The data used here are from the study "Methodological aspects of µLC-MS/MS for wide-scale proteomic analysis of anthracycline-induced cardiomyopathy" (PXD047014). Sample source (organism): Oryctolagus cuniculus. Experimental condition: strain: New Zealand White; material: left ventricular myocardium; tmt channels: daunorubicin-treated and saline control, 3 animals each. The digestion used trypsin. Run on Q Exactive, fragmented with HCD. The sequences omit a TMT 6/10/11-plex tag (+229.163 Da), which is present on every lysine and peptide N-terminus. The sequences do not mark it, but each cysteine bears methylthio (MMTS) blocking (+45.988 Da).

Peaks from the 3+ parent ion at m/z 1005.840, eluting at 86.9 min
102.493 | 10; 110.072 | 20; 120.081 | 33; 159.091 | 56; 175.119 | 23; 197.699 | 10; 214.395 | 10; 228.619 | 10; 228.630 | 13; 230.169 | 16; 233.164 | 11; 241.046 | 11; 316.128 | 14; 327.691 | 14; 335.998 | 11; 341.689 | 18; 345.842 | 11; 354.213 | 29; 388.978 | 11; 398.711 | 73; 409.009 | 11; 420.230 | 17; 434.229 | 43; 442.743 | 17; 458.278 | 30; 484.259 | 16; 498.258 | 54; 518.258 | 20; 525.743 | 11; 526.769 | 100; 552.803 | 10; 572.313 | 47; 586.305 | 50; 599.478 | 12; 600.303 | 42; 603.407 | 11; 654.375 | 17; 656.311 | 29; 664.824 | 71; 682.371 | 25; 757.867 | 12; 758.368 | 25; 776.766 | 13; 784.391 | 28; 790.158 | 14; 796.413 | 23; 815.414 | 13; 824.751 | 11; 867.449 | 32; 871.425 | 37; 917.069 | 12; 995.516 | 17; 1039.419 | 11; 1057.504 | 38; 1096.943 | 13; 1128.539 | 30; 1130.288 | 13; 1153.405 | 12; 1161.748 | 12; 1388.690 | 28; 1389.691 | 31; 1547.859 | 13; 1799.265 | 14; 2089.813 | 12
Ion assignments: 175.119 y1; 572.313 y5; 784.391 y7; 871.425 y8; 1057.504 y9; 1128.539 y10; 1388.690 y12; 458.278 b2; 682.371 b4; 341.689 b4 2+; 796.413 b5; 398.711 b5 2+; 867.449 b6; 434.229 b6 2+; 995.516 b7; 498.258 b7 2+; 526.769 b8 2+; 600.303 b9 2+; 664.824 b10 2+; 757.867 b11 2+; 354.213 y3-NH3; 518.258 b8-NH3 2+; 656.311 b10-NH3 2+; 654.375 a4; 316.128 internal EW; 110.072 imm(H); 120.081 imm(F); 159.091 imm(W); 230.169 whole tag; 1389.691 y12 13C
First choice: LDSHNAQGFEWIFLAWSPDNSPVR
Conf.: 99%
Modifications: only the fixed ones
Calculated monoisotopic mass: 3014.4878 Da
Intensity explained: 69%
Protein: Twinfilin actin binding protein 2 (TWF2, G1TX74)
Residues: 73-96
Organism: Oryctolagus cuniculus
Order not fixed by the main ion series: L1-D2, S3-H4, F13-L14, P18-D19, N20-V23